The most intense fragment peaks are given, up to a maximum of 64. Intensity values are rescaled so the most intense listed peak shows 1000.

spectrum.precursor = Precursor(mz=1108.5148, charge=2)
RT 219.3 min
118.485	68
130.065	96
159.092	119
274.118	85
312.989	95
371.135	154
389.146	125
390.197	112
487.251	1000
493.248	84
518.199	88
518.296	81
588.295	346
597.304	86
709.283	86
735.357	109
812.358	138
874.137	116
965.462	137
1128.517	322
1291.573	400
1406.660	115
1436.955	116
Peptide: DWSFYLLYYTEFTPNEK - very high, 99%
Formula: C108H142N20O31
Theoretical neutral mass: 2215.0150 Da
Precursor error: +0.0 ppm
Share of listed intensity explained: 77%
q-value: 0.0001
Measured neutral mass: 2215.015 Da
Stretches of unproven order: D1-S3, F4-L6, T10-E11, N15-K17
Fragment assignments: 390.197 -> y3 | 487.251 -> y4 | 588.295 -> y5 | 735.357 -> y6 | 965.462 -> y8 | 1128.517 -> y9 | 1291.573 -> y10 | 389.146 -> b3 | 812.358 -> b6 | 371.135 -> b3-H2O | 518.199 -> b4-H2O | 274.118 -> a2 | 159.092 -> immonium W

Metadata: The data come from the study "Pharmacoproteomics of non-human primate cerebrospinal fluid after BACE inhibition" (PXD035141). The sample comes from Macaca mulatta. Sample details: material: cerebrospinal fluid. Digested with trypsin. Fragmentation by HCD; spectra measured on Q Exactive.